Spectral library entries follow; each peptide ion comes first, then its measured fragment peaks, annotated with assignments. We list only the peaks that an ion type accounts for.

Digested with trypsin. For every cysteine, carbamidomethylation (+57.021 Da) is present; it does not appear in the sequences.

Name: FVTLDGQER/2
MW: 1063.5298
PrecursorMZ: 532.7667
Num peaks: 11
330.18 52 b3-H2O
348.19 103 b3
489.24 258 y4
523.76 65 precursor-H2O 2+
586.25 25 y5-H2O
587.24 17 y5-NH3
604.26 565 y5
717.35 341 y6
800.39 19 y7-H2O
818.40 999 y7
917.46 105 y8
Chance of being right: 0.99